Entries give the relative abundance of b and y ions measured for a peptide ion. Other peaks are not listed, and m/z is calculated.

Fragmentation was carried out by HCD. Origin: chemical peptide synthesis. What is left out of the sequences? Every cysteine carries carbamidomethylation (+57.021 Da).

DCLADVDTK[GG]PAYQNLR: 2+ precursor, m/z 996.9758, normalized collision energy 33
175.12 4 y1
276.06 39 b2
288.20 2 y2
389.15 20 b3
402.25 3 y3
460.19 10 b4
530.30 7 y4
552.30 1 y8(2+)
575.21 12 b5
674.28 5 b6
693.37 7 y5
764.40 4 y6
861.46 100 y7
890.36 1 b8
1103.60 14 y8
1132.49 1 b9
1204.64 27 y9
1319.67 36 y10
1418.74 14 y11
1533.77 17 y12
1604.80 11 y13
1717.89 2 y14

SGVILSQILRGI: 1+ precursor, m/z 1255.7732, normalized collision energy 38
244.13 100 b3
345.22 13 y3
357.21 73 b4
458.31 15 y4
470.30 41 b5
557.33 18 b6
571.39 8 y5
685.39 19 b7
699.45 6 y6
786.48 9 y7
798.47 15 b8
899.57 6 y8
911.56 3 b9
1067.66 17 b10
1124.68 9 b11

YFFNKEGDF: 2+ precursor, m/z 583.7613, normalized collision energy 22
166.09 11 y1
281.11 3 y2
311.14 40 b2
338.13 1 y3
428.70 4 y7(2+)
458.21 4 b3
467.18 1 y4
501.22 5 b8(2+)
502.23 5 y8(2+)
572.25 2 b4
595.27 6 y5
709.32 19 y6
829.39 3 b6
856.38 100 y7
886.41 2 b7
1001.44 10 b8
1003.45 16 y8

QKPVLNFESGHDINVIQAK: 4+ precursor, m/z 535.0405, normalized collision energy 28
147.11 16 y1
218.15 13 y2
346.21 16 y3
453.28 4 b4
459.29 33 y4
486.58 11 y13(3+)
519.29 18 y9(2+)
522.28 7 b9(2+)
527.27 9 b14(3+)
547.80 11 y10(2+)
558.36 16 y5
566.37 7 b5
591.32 100 y11(2+)
627.67 16 y17(3+)
655.84 73 y12(2+)
670.37 11 y18(3+)
672.40 29 y6
729.37 71 y13(2+)
785.49 7 y7
786.39 31 y14(2+)
790.40 7 b14(2+)
827.48 7 b7
900.51 9 y8
941.00 9 y17(2+)

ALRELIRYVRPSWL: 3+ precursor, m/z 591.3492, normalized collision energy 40
185.13 14 b2
292.18 3 b5(2+)
329.69 12 y5(2+)
341.23 14 b3
426.77 36 b7(2+)
470.27 11 b4
502.27 2 y4
508.31 11 b8(2+)
538.80 3 y8(2+)
557.84 18 b9(2+)
583.36 27 b5
595.35 8 y9(2+)
635.89 29 b10(2+)
651.89 15 y10(2+)
658.37 100 y5
696.44 12 b6
716.41 23 y11(2+)
757.44 17 y6
920.50 18 y7

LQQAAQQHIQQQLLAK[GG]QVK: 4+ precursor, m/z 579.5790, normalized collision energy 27
147.11 14 y1
242.15 55 b2
246.18 4 y2
344.21 8 y5(2+)
370.21 11 b3
374.24 10 y3
400.75 10 y6(2+)
441.25 6 b4
453.23 8 b8(2+)
457.30 3 y7(2+)
512.28 3 b5
573.80 28 b10(2+)
616.38 24 y4
625.69 5 y15(3+)
637.83 33 b11(2+)
649.38 12 y10(2+)
687.41 95 y5
692.06 22 y17(3+)
701.86 48 b12(2+)
758.40 14 b13(2+)
774.45 6 y12(2+)
800.50 100 y6
838.48 4 y13(2+)
902.51 5 y14(2+)
905.46 8 b8
913.58 30 y7
938.03 14 y15(2+)
973.55 7 y16(2+)
1018.54 5 b9
1041.64 7 y8
1146.60 5 b10
1169.70 5 y9

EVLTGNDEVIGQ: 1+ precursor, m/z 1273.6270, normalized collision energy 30
147.08 11 y1
204.10 29 y2
229.12 40 b2
317.18 26 y3
342.20 36 b3
443.25 24 b4
729.34 83 b7
858.38 100 b8
957.45 56 b9
1070.54 12 b10

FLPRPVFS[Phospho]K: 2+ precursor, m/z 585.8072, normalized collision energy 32
147.11 100 y1
261.16 86 b2
514.31 20 b4
710.43 40 b6
857.50 25 b7
910.45 17 y7

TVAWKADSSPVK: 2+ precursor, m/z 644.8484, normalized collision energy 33
147.11 36 y1
201.12 90 b2
246.18 6 y2
272.16 57 b3
343.23 39 y3
416.23 22 y8(2+)
458.24 12 b4
509.27 32 y9(2+)
517.30 38 y5
544.79 87 y10(2+)
594.32 14 y11(2+)
632.33 24 y6
703.36 100 y7
772.40 10 b7
831.46 86 y8
859.43 2 b8
946.46 14 b9
1017.54 48 y9
1088.57 74 y10
1142.58 3 b11

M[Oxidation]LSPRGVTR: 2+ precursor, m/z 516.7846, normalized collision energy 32
175.12 100 y1
261.13 44 b2
276.17 9 y2
343.21 28 y6(2+)
348.16 14 b3
379.20 5 b7(2+)
386.72 15 y7(2+)
429.73 5 b8(2+)
432.26 23 y4
443.27 16 y8(2+)
601.31 5 b5
685.41 6 y6
757.40 9 b7
772.44 9 y7
858.45 30 b8